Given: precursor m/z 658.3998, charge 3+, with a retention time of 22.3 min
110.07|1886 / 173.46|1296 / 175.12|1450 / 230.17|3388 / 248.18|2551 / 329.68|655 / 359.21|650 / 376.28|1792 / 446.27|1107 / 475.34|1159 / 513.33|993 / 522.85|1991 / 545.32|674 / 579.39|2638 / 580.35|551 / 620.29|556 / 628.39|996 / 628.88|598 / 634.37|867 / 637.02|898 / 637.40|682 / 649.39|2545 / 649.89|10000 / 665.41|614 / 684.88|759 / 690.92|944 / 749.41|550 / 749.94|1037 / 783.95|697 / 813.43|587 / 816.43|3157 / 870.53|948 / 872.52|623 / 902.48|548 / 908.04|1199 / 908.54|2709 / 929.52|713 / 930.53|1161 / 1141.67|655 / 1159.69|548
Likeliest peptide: (+229.16)-ESVVGDIPK(+229.16)DVK(+229.16)
Certainty: very strong
Other candidates: nothing close
Molecular formula: C80[13C]12H156N17[15N]3O26 | Calculated monoisotopic mass: 1972.1813 Da | Precursor error: -1.9 ppm | Explained intensity: 33% | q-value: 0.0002 | Protein's organism: Homo sapiens | Order not fixed by the main ion series: S2-V3, G5-D6, P8-D10
Identified fragments:
m/z 230.17: cleaved tag
m/z 359.21: b_1
m/z 376.28: y_1
m/z 475.34: y_2
m/z 522.85: y_5^2
m/z 545.32: b_3
m/z 579.39: y_6^2
m/z 628.39: y_7-17^2
m/z 665.41: y_8^2
m/z 749.94: b_10^2
m/z 816.43: b_6
m/z 929.52: b_7

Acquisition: The biological material was derived from Homo sapiens. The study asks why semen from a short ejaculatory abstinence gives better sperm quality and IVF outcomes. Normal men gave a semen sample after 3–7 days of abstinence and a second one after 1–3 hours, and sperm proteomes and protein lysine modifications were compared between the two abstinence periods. Experimental condition: material: sperm from semen; clinical group: normal. The digest was prepared with trypsin. How were the spectra acquired? On Orbitrap Fusion, using HCD.